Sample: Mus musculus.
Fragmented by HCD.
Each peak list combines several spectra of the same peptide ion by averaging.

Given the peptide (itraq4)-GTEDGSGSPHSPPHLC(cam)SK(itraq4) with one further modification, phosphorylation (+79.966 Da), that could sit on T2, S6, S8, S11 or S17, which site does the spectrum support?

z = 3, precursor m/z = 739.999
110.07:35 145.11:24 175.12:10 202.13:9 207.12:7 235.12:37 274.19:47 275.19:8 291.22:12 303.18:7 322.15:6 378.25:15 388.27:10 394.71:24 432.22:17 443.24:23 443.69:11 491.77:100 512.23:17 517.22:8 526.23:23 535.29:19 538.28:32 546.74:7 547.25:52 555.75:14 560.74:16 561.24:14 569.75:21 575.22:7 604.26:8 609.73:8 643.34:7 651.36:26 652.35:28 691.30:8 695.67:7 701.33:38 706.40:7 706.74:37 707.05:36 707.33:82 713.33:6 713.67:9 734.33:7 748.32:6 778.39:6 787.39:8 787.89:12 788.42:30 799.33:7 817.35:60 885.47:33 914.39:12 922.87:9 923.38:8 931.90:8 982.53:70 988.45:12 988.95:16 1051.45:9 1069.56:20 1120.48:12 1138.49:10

The observation of b6 at 691.30 and b7 at 748.32 is consistent with S8 and inconsistent with S6. It is S8, and not S11, that fits y8^2+ at 535.29, y10^2+ at 652.35 and y8 at 1069.56. Placement on S8 fits b3 at 432.22, b4 at 547.25 and b6 at 691.30; placement on T2 does not. With the modification at S8, the peptide reads (itraq4)-GTEDGSGS(ph)PHSPPHLC(cam)SK(itraq4).

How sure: 98%
Labelled peaks:
* 110.07 = imm(H)
* 145.11 = intact tag
* 202.13 = b1
* 207.12 = internal-PH-CO
* 235.12 = internal-PH
* 274.19 = y1-NH3
* 275.19 = y1-NH3 M+1
* 291.22 = y1
* 303.18 = b2
* 322.15 = internal-PHS
* 378.25 = y2
* 394.71 = y5^2+
* 432.22 = b3
* 443.24 = y6^2+
* 491.77 = y7^2+
* 535.29 = y8^2+
* 538.28 = y3
* 547.25 = b4
* 569.75 = b11-H3PO4^2+
* 575.22 = b10^2+
* 609.73 = b11-H2O^2+
* 643.34 = y10-H2O^2+
* 651.36 = y4
* 652.35 = y10^2+
* 691.30 = b6
* 734.33 = precursor-NH3^3+
* 748.32 = b7
* 787.39 = y14-H3PO4^2+
* 787.89 = y14-H3PO4^2+ M+1
* 788.42 = y5
* 817.35 = b8-H3PO4
* 885.47 = y6
* 914.39 = b9-H3PO4
* 982.53 = y7
* 1051.45 = b10-H3PO4
* 1069.56 = y8
* 1138.49 = b11-H3PO4